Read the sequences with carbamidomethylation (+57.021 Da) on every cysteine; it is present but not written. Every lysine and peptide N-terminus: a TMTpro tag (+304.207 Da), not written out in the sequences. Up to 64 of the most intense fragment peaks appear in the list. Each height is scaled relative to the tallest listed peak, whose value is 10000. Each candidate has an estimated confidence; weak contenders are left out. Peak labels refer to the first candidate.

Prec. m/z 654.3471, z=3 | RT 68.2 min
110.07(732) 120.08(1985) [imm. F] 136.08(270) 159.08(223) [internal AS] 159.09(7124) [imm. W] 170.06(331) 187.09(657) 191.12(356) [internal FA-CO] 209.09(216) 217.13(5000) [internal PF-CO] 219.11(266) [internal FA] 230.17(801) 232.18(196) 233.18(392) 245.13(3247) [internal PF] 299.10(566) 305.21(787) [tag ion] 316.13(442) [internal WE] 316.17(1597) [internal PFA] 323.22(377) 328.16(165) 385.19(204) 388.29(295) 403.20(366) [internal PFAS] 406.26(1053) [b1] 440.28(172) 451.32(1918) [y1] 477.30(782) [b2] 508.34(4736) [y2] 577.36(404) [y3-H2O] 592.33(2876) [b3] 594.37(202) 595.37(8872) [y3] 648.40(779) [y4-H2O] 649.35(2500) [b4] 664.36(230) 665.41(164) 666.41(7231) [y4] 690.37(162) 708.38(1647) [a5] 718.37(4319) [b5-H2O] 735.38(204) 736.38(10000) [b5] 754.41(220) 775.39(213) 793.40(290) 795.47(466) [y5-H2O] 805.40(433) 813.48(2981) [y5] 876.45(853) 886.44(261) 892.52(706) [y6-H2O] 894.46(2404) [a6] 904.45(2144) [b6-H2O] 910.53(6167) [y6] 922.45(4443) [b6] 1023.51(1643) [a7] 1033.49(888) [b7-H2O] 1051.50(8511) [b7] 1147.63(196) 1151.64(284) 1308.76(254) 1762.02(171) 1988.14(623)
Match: TADGSWEPFASGK [99%]
Mods: only the fixed ones
Calculated mass: 1960.0187 Da
Precursor error: +0.4 ppm
Cleavages seen: 12 of 12
Source protein: Transthyretin (Ttr, P02767)
Protein positions: 56-68
Species: Rattus norvegicus
Residues whose order the peaks leave open: none

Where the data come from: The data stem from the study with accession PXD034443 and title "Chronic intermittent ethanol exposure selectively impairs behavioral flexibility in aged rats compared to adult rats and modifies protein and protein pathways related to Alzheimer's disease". Sample origin: Rattus norvegicus. Experimental condition: material: hippocampus; time: aged (70 weeks old at start); tmt mix: ethanol gavage and water gavage rats; fraction: 2. Cleaved with trypsin. Mass spectrometer: Q Exactive HF.